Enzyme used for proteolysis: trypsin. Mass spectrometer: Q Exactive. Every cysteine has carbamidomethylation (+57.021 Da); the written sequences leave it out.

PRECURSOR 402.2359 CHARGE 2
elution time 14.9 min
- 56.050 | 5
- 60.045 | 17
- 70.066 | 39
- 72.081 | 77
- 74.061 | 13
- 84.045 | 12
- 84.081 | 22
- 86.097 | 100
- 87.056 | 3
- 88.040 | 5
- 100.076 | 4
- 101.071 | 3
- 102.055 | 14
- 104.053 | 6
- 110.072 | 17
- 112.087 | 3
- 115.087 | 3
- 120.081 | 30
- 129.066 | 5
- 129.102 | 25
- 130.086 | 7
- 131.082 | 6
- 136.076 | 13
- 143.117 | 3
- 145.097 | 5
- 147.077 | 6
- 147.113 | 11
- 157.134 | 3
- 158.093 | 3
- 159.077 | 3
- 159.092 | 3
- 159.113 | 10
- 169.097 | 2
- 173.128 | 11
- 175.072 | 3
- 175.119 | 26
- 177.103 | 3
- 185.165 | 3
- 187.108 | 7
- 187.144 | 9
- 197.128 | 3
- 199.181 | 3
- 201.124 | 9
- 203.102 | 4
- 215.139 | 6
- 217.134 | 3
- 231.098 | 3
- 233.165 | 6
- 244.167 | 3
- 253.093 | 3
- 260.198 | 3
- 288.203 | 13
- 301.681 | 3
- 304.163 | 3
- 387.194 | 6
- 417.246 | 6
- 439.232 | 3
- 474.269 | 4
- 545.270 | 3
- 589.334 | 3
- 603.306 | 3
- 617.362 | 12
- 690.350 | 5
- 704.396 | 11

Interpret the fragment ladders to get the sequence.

Since the precursor at m/z 402.2359 has charge 2+, its neutral mass is 802.457 Da.

From a start of water plus a proton (19.018), the y ions read from the C-terminal end:
y1 175.119: +156.101 = R
y2 304.163: +129.044 = E
y3 417.246: +113.083 = L/I
y5 617.362: +200.116 = a gap (could be L/I + S, or T + V, in either order)
y6 704.396: +87.034 = S
Mass difference, last y ion to MH+: 99.07 = V

So far the sequence reads VS{200.116}LER, with masses in place of the unread parts. Each L may be isoleucine.

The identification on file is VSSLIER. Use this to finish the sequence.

The gap of 200.116 is SL, calculated 200.116.
Total: 802.455 Da calculated, 802.457 Da from the precursor.

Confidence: near certain, 99%
Matched peaks: 60.045 -> immonium S; 72.081 -> immonium V; 84.045 -> immonium E-H2O; 86.097 -> immonium L/I; 102.055 -> immonium E; 112.087 -> immonium R-NH3; 158.093 -> y1-NH3; 159.113 -> a2; 169.097 -> b2-H2O; 175.119 -> y1; 187.108 -> b2; 304.163 -> y2; 417.246 -> y3; 617.362 -> y5; 704.396 -> y6